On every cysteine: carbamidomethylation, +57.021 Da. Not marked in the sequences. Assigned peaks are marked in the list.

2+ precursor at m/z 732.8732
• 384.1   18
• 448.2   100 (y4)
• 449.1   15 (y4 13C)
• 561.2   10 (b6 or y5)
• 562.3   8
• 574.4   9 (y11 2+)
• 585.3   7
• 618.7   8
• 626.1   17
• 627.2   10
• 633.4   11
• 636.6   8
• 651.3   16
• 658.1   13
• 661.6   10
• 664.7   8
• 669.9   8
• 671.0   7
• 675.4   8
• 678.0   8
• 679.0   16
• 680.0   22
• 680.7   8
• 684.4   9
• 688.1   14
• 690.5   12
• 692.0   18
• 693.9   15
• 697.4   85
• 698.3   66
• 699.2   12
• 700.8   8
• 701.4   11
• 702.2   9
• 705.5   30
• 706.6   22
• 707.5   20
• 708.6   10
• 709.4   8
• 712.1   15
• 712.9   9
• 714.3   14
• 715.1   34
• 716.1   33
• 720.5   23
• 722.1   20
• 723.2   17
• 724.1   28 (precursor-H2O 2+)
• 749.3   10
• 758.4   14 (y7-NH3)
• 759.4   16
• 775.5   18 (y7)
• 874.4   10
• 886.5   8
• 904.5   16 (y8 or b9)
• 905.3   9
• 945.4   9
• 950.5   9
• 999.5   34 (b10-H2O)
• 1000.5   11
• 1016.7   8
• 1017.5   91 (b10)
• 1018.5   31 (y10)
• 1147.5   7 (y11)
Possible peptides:
#1 FGLEGGETLIPGM[Oxidation]K [highly likely, 90%]
Chemical formula: C65H105N15O21S; Calculated mass: 1463.7330 Da; Mass error: -0.8 ppm; Share of listed intensity explained: 31%; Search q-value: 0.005; Precursor neutral mass: 1463.732 Da; Stretches of unproven order: F1-L3, G5-E7, T8-I10, P11-K14

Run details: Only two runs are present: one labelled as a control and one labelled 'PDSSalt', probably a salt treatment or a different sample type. Digestion of the proteins employed trypsin. Fragmentation: CID. The fragment scans are low resolution (about ±0.5 m/z).